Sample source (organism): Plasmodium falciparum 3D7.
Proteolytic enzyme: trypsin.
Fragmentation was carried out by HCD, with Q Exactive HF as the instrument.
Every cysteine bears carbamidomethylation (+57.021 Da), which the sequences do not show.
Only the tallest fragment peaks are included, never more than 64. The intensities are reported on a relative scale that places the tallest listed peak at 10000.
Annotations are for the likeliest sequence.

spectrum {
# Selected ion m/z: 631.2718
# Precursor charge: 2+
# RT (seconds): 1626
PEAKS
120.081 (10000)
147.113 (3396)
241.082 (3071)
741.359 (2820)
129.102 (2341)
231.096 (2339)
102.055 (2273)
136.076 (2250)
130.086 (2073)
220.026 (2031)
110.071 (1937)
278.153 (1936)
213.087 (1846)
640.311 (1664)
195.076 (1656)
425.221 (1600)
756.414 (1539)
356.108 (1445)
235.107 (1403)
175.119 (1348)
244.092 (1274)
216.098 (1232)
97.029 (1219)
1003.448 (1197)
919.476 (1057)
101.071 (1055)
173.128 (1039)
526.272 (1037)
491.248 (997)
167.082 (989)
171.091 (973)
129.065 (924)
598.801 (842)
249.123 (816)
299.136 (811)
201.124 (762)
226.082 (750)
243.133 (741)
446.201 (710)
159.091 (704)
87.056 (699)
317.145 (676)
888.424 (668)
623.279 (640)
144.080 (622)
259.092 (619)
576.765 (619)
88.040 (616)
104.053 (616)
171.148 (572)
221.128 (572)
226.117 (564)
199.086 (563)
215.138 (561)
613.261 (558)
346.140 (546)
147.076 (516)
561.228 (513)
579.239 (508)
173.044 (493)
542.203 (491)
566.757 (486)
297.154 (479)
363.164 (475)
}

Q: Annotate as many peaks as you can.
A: 87.056 (immonium N), 88.040 (immonium D), 102.055 (a1), 104.053 (immonium M), 120.081 (immonium F), 129.102 (y1-H2O), 130.086 (y1-NH3), 147.113 (y1), 216.098 (TN internal), 221.128 (FT-CO internal), 231.096 (a2), 241.082 (b2-H2O), 249.123 (FT internal), 259.092 (b2), 278.153 (y2), 299.136 (TNT-H2O internal), 317.145 (TNT internal), 356.108 (b3-H2O), 363.164 (FTN internal), 425.221 (y3), 526.272 (y4), 566.757 (y9^2), 623.279 (y5-NH3), 640.311 (y5), 741.359 (y6), 888.424 (y7), 1003.448 (y8)

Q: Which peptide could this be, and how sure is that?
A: EEDFTNTFMK
Certainty: very strong
Not ruled out: none

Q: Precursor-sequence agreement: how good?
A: Against the calculated m/z of 631.2739, the error is -3.3 ppm.

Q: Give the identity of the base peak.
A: The ion observed at m/z 120.081 is immonium F. It represents the immonium ion of phenylalanine.

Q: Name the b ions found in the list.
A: b2.